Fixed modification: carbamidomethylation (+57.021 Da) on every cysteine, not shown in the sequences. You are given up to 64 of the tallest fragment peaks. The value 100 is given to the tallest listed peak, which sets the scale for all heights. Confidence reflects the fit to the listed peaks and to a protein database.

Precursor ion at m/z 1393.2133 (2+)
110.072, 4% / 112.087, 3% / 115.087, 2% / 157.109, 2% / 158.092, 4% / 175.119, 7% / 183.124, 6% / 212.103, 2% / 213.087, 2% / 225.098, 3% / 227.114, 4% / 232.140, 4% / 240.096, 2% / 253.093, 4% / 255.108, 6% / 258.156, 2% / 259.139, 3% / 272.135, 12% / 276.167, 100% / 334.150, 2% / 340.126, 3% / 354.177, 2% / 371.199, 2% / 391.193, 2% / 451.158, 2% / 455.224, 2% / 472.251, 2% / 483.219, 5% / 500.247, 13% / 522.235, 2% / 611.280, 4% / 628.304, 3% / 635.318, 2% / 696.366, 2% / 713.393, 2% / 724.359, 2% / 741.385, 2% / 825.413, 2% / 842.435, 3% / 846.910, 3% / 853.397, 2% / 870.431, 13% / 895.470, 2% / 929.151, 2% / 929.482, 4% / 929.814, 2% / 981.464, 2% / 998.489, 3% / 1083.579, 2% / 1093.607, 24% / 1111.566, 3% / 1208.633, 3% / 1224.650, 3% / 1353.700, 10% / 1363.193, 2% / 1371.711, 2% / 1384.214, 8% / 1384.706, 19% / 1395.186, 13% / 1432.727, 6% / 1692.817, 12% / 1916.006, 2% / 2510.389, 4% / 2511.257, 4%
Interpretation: RDVEQLEQLIESHDVVFLLMDTR - almost certain
Modified residues: none | Molecular formula: C121H197N33O40S | Theoretical neutral mass: 2784.4116 Da | Mass error: +0.1 ppm | Share of listed intensity explained: 83% | Protein match: Ubiquitin-like modifier-activating enzyme ATG7 (ATG7, O95352) | Measured neutral mass: 2784.412 Da | Order not shown by the fragments: R1-D2, S12-H13, F17-L18
Peak annotations: [(110.072, "H immonium"), (112.087, "R-NH3 immonium"), (157.109, "y1-H2O"), (158.092, "y1-NH3"), (175.119, "y1"), (225.098, "internal SH"), (253.093, "internal HD"), (255.108, "b2-NH3"), (258.156, "y2-H2O"), (259.139, "y2-NH3"), (272.135, "b2"), (276.167, "y2"), (340.126, "internal SHD"), (354.177, "b3-NH3"), (371.199, "b3"), (391.193, "y3"), (472.251, "a4"), (483.219, "b4-NH3"), (500.247, "b4"), (522.235, "y4"), (611.280, "b5-NH3"), (628.304, "b5"), (635.318, "y5"), (713.393, "a6"), (724.359, "b6-NH3"), (741.385, "b6"), (842.435, "a7"), (846.910, "b14^2"), (853.397, "b7-NH3"), (870.431, "b7"), (895.470, "y7"), (981.464, "b8-NH3"), (998.489, "b8"), (1083.579, "a9"), (1093.607, "y9"), (1111.566, "b9"), (1208.633, "y10"), (1224.650, "b10"), (1353.700, "b11"), (1384.214, "parent-H2O^2"), (1384.706, "parent-NH3^2"), (1432.727, "y12"), (1692.817, "b14"), (1916.006, "y16")]

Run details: This sample is of Homo sapiens origin. enzyme=trypsin. Precursor fragmentation: HCD.